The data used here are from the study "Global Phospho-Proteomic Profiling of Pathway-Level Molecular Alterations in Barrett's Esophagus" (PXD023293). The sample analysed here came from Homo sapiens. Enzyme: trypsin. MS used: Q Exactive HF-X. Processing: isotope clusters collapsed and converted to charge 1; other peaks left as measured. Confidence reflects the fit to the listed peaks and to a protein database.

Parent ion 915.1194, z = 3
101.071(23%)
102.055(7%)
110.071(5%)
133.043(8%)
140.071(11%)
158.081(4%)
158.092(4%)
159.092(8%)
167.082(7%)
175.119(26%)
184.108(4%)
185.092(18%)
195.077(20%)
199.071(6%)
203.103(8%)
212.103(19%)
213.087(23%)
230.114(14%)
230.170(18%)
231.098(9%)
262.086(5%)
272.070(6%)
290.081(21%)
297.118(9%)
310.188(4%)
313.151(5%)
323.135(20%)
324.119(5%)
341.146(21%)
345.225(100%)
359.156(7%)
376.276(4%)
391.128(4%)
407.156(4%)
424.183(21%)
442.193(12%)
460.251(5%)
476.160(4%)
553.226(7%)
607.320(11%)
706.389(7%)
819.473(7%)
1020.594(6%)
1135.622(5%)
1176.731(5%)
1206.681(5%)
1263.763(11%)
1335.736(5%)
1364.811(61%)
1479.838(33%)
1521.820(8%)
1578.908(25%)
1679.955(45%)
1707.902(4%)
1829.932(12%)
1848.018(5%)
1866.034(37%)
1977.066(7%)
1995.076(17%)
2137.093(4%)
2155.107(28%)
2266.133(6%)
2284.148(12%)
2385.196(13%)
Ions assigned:
  175.119 y1
  345.225 y3
  460.251 y4
  607.320 y5
  706.389 y6
  819.473 y7
  1176.731 y8
  1263.763 y9
  1364.811 y10
  1479.838 y11
  1578.908 y12
  1679.955 y13
  1866.034 y14
  1995.076 y15
  2155.107 y16
  2284.148 y17
  2385.196 y18
  231.098 b2
  359.156 b3
  158.092 y1-NH3
  1848.018 y14-H2O
  1977.066 y15-H2O
  2137.093 y16-H2O
  213.087 b2-H2O
  341.146 b3-H2O
  442.193 b4-H2O
  102.055 a1
  203.103 a2
  212.103 int. TQ-H2O
  230.114 int. TQ
  262.086 int. EC(+57.02)-CO
  272.070 int. EC(+57.02)-H2O
  290.081 int. EC(+57.02)
  391.128 int. TEC(+57.02)
  476.160 int. C(+57.02)EW
  101.071 imm Q
  133.043 imm C(cam)
  159.092 imm W
  230.170 tag ion
Interpretation: ETQTEC(+57.02)EWTVDTSK(+229.16)LVFDGLR
Estimated confidence: confident, 99%
Close rivals: -
Elemental formula: C116[13C]4H188N29[15N]O41S | Theoretical neutral mass: 2742.3374 Da | Mass error: -0.4 ppm | Share of listed intensity explained: 77% | Bond coverage: 18 of 20 | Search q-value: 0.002 | Protein: Desmoplakin (DSP, P15924) | Location: 1952-1972 | Species: Homo sapiens